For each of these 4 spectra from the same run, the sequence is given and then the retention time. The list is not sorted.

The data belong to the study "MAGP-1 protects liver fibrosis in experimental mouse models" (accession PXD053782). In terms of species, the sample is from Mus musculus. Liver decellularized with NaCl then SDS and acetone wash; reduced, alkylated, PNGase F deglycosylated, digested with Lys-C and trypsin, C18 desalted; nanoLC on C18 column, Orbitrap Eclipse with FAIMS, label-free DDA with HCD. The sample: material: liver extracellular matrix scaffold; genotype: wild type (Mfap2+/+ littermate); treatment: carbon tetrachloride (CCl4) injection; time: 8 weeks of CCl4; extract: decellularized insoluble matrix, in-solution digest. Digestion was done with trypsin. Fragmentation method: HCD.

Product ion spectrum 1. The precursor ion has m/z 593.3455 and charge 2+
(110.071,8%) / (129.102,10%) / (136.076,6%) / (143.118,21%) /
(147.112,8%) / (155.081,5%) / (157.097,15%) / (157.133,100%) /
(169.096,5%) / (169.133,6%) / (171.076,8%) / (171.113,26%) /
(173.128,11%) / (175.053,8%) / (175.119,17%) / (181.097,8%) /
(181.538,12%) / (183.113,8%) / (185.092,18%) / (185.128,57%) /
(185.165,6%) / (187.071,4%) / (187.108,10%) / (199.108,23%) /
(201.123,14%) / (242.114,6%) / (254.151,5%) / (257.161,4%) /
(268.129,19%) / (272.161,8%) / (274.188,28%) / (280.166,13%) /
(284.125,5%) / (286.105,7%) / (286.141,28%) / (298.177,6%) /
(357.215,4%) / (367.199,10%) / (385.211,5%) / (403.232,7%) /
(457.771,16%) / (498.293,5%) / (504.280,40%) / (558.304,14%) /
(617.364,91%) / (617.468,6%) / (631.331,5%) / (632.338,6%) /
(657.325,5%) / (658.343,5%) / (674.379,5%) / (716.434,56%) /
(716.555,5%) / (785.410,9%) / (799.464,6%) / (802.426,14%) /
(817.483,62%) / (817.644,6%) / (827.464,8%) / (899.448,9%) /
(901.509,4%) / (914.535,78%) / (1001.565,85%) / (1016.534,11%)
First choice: AISPTVITEVR (prob. 0.99)
Interpreted peaks:
(110.071,8%) "unassigned" / (129.102,10%) "unassigned" / (136.076,6%) "unassigned" / (143.118,21%) "unassigned" /
(147.112,8%) "unassigned" / (155.081,5%) "unassigned" / (157.097,15%) "internal-SP-28" / (157.133,100%) "a2" /
(169.096,5%) "unassigned" / (169.133,6%) "unassigned" / (171.076,8%) "unassigned" / (171.113,26%) "internal-PT-28" /
(173.128,11%) "internal-IS-28" / (175.053,8%) "unassigned" / (175.119,17%) "y1" / (181.097,8%) "internal-PT-18" /
(181.538,12%) "unassigned" / (183.113,8%) "internal-IS-18" / (185.092,18%) "internal-SP" / (185.128,57%) "b2" /
(185.165,6%) "unassigned" / (187.071,4%) "unassigned" / (187.108,10%) "unassigned" / (199.108,23%) "internal-PT" /
(201.123,14%) "internal-IS" / (242.114,6%) "unassigned" / (254.151,5%) "b3-18" / (257.161,4%) "y2-17" /
(268.129,19%) "internal-SPT-18" / (272.161,8%) "b3" / (274.188,28%) "y2" / (280.166,13%) "internal-ISP-18" /
(284.125,5%) "unassigned" / (286.105,7%) "unassigned" / (286.141,28%) "internal-SPT" / (298.177,6%) "internal-ISP" /
(357.215,4%) "unassigned" / (367.199,10%) "unassigned" / (385.211,5%) "internal-SPTV" / (403.232,7%) "y3" /
(457.771,16%) "y8^2+" / (498.293,5%) "unassigned" / (504.280,40%) "y4" / (558.304,14%) "unassigned" /
(617.364,91%) "y5" / (617.468,6%) "unassigned" / (631.331,5%) "unassigned" / (632.338,6%) "unassigned" /
(657.325,5%) "unassigned" / (658.343,5%) "unassigned" / (674.379,5%) "unassigned" / (716.434,56%) "y6" /
(716.555,5%) "unassigned" / (785.410,9%) "unassigned" / (799.464,6%) "y7-18" / (802.426,14%) "unassigned" /
(817.483,62%) "y7" / (817.644,6%) "unassigned" / (827.464,8%) "unassigned" / (899.448,9%) "unassigned" /
(901.509,4%) "unassigned" / (914.535,78%) "y8" / (1001.565,85%) "y9" / (1016.534,11%) "unassigned"
Recorded at 43.8 min

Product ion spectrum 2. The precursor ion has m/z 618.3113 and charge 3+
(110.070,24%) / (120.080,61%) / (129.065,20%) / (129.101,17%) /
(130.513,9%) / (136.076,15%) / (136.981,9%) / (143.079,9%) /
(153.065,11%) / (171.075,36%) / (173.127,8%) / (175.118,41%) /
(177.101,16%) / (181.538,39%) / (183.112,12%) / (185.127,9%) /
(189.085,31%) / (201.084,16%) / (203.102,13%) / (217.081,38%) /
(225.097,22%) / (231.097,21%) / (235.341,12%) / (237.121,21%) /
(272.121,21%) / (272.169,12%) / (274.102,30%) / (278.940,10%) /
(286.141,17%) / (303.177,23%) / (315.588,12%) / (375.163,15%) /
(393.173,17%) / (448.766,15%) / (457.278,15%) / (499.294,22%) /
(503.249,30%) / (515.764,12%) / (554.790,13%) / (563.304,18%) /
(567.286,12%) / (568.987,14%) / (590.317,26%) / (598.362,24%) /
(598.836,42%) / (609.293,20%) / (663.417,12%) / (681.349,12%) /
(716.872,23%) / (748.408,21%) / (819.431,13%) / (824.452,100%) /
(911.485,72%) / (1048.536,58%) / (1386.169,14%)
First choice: TDGFAEAIHSPQ[Deamidated]VAGVPR (prob. 0.98)
Interpreted peaks:
(110.070,24%) "Imm-H" / (120.080,61%) "Imm-F" / (129.065,20%) "internal-AG" / (129.101,17%) "unassigned" /
(130.513,9%) "unassigned" / (136.076,15%) "unassigned" / (136.981,9%) "unassigned" / (143.079,9%) "unassigned" /
(153.065,11%) "unassigned" / (171.075,36%) "unassigned" / (173.127,8%) "unassigned" / (175.118,41%) "y1" /
(177.101,16%) "unassigned" / (181.538,39%) "unassigned" / (183.112,12%) "unassigned" / (185.127,9%) "internal-AI" /
(189.085,31%) "a2" / (201.084,16%) "internal-AE" / (203.102,13%) "unassigned" / (217.081,38%) "b2" /
(225.097,22%) "internal-HS" / (231.097,21%) "unassigned" / (235.341,12%) "unassigned" / (237.121,21%) "unassigned" /
(272.121,21%) "internal-AEA" / (272.169,12%) "y2" / (274.102,30%) "b3" / (278.940,10%) "unassigned" /
(286.141,17%) "unassigned" / (303.177,23%) "unassigned" / (315.588,12%) "unassigned" / (375.163,15%) "unassigned" /
(393.173,17%) "unassigned" / (448.766,15%) "unassigned" / (457.278,15%) "unassigned" / (499.294,22%) "y5" /
(503.249,30%) "unassigned" / (515.764,12%) "y10-18^2+" / (554.790,13%) "unassigned" / (563.304,18%) "unassigned" /
(567.286,12%) "unassigned" / (568.987,14%) "unassigned" / (590.317,26%) "unassigned" / (598.362,24%) "y6" /
(598.836,42%) "unassigned" / (609.293,20%) "unassigned" / (663.417,12%) "unassigned" / (681.349,12%) "y13^2+" /
(716.872,23%) "y14^2+" / (748.408,21%) "unassigned" / (819.431,13%) "unassigned" / (824.452,100%) "y8" /
(911.485,72%) "y9" / (1048.536,58%) "y10" / (1386.169,14%) "unassigned"
Recorded at 46.0 min

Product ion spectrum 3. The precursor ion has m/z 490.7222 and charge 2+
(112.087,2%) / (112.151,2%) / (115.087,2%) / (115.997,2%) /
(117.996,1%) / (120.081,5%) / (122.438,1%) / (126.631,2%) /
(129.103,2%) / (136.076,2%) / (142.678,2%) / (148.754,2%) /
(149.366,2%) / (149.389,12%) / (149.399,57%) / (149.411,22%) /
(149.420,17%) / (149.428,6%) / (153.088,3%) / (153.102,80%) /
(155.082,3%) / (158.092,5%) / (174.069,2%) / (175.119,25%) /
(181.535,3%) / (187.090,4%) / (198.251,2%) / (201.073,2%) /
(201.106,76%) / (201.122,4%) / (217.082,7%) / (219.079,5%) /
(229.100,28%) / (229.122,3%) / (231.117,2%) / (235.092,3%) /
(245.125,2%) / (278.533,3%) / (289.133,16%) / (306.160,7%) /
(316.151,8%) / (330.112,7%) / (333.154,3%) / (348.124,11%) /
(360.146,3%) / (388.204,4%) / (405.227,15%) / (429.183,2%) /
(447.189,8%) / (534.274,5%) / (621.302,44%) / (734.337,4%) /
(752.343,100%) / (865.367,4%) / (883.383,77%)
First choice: PMMSEVMR (prob. 0.99)
Interpreted peaks:
(112.087,2%) "Imm-R-17" / (112.151,2%) "unassigned" / (115.087,2%) "unassigned" / (115.997,2%) "unassigned" /
(117.996,1%) "unassigned" / (120.081,5%) "unassigned" / (122.438,1%) "unassigned" / (126.631,2%) "unassigned" /
(129.103,2%) "unassigned" / (136.076,2%) "unassigned" / (142.678,2%) "unassigned" / (148.754,2%) "unassigned" /
(149.366,2%) "unassigned" / (149.389,12%) "unassigned" / (149.399,57%) "unassigned" / (149.411,22%) "unassigned" /
(149.420,17%) "unassigned" / (149.428,6%) "unassigned" / (153.088,3%) "unassigned" / (153.102,80%) "unassigned" /
(155.082,3%) "unassigned" / (158.092,5%) "y1-17" / (174.069,2%) "unassigned" / (175.119,25%) "y1" /
(181.535,3%) "unassigned" / (187.090,4%) "unassigned" / (198.251,2%) "unassigned" / (201.073,2%) "unassigned" /
(201.106,76%) "a2" / (201.122,4%) "unassigned" / (217.082,7%) "internal-SE" / (219.079,5%) "internal-MS" /
(229.100,28%) "b2" / (229.122,3%) "unassigned" / (231.117,2%) "internal-VM" / (235.092,3%) "unassigned" /
(245.125,2%) "unassigned" / (278.533,3%) "unassigned" / (289.133,16%) "y2-17" / (306.160,7%) "y2" /
(316.151,8%) "internal-SEV" / (330.112,7%) "internal-MSE-18" / (333.154,3%) "unassigned" / (348.124,11%) "internal-MSE" /
(360.146,3%) "unassigned" / (388.204,4%) "y3-17" / (405.227,15%) "y3" / (429.183,2%) "unassigned" /
(447.189,8%) "internal-MSEV" / (534.274,5%) "y4" / (621.302,44%) "y5" / (734.337,4%) "y6-18" /
(752.343,100%) "y6" / (865.367,4%) "y7-18" / (883.383,77%) "y7"
Recorded at 78.3 min

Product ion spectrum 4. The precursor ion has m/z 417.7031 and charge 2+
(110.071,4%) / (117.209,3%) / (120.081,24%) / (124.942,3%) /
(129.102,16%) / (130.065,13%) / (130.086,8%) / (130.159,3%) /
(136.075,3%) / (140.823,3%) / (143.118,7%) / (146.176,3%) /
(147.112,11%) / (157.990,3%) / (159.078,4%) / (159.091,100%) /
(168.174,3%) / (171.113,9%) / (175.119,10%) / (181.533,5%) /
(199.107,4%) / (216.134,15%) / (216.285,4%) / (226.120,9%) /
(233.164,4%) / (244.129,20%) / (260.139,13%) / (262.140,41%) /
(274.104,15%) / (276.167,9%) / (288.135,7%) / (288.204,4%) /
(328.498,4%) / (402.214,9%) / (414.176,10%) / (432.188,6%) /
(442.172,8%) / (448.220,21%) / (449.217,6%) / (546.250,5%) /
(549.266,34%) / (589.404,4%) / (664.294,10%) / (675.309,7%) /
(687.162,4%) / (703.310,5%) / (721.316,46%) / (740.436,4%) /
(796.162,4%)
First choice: IGDTWS[Formyl]K (prob. 0.90)
Interpreted peaks:
(110.071,4%) "unassigned" / (117.209,3%) "unassigned" / (120.081,24%) "unassigned" / (124.942,3%) "unassigned" /
(129.102,16%) "y1-18" / (130.065,13%) "unassigned" / (130.086,8%) "y1-17" / (130.159,3%) "unassigned" /
(136.075,3%) "unassigned" / (140.823,3%) "unassigned" / (143.118,7%) "a2" / (146.176,3%) "unassigned" /
(147.112,11%) "y1" / (157.990,3%) "unassigned" / (159.078,4%) "unassigned" / (159.091,100%) "Imm-W" /
(168.174,3%) "unassigned" / (171.113,9%) "b2" / (175.119,10%) "unassigned" / (181.533,5%) "unassigned" /
(199.107,4%) "unassigned" / (216.134,15%) "unassigned" / (216.285,4%) "unassigned" / (226.120,9%) "unassigned" /
(233.164,4%) "unassigned" / (244.129,20%) "y2-18" / (260.139,13%) "internal-TW-28" / (262.140,41%) "y2" /
(274.104,15%) "internal-GDT" / (276.167,9%) "unassigned" / (288.135,7%) "internal-TW" / (288.204,4%) "unassigned" /
(328.498,4%) "unassigned" / (402.214,9%) "unassigned" / (414.176,10%) "unassigned" / (432.188,6%) "unassigned" /
(442.172,8%) "unassigned" / (448.220,21%) "y3" / (449.217,6%) "unassigned" / (546.250,5%) "unassigned" /
(549.266,34%) "y4" / (589.404,4%) "unassigned" / (664.294,10%) "y5" / (675.309,7%) "unassigned" /
(687.162,4%) "unassigned" / (703.310,5%) "y6-18" / (721.316,46%) "y6" / (740.436,4%) "unassigned" /
(796.162,4%) "unassigned"
Recorded at 23.3 min